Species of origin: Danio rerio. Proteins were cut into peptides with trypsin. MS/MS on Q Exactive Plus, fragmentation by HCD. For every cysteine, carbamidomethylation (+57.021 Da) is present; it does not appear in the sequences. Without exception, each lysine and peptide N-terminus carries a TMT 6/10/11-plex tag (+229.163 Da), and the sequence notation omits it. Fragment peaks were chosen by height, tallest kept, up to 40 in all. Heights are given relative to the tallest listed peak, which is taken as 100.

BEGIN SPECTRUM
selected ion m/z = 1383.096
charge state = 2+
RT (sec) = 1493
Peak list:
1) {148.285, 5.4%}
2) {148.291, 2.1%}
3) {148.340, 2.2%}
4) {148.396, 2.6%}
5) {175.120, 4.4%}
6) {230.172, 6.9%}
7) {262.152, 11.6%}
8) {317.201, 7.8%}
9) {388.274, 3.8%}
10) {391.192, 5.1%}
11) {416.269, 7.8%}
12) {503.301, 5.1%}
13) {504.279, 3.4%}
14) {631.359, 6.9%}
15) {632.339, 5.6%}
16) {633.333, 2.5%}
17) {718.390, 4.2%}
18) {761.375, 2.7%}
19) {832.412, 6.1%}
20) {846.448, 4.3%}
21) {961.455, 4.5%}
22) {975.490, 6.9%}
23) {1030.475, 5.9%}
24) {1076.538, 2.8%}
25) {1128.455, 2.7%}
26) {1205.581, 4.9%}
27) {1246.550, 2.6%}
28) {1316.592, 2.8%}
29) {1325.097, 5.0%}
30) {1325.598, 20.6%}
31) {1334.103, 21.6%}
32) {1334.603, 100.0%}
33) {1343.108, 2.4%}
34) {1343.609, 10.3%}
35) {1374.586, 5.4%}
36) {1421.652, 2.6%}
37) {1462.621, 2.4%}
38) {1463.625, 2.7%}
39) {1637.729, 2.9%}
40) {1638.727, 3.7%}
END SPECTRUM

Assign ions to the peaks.
175.12 y_1; 262.15 y_2; 391.19 y_3; 504.28 y_4; 632.34 y_5; 761.38 y_6; 832.41 y_7; 961.46 y_8; 1128.46 y_9; 317.20 b_1; 416.27 b_2; 503.30 b_3; 631.36 b_4; 718.39 b_5; 846.45 b_6; 975.49 b_7; 1076.54 b_8; 1205.58 b_9; 1421.65 b_11; 1637.73 b_13; 1030.48 y_9-H3PO4; 1246.55 y_11-H3PO4; 1462.62 y_13-H3PO4; 388.27 a_2; 1334.10 parent-H3PO4++; 1374.59 parent-NH3++; 230.17 cleaved tag; 1463.63 y_13-H3PO4 13C; 1638.73 b_13 13C

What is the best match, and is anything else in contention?
#1 SVSQSQETESETDS(+79.97)EAEQIESR (99%)

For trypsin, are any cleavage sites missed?
No site was missed.

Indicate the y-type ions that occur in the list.
y1, y2, y3, y4, y5, y6, y7, y8 and y9.

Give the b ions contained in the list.
b1, b2, b3, b4, b5, b6, b7, b8, b9, b11 and b13.

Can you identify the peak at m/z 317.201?
The ion observed at m/z 317.201 is b_1. It represents the first residue (S), charge 1+.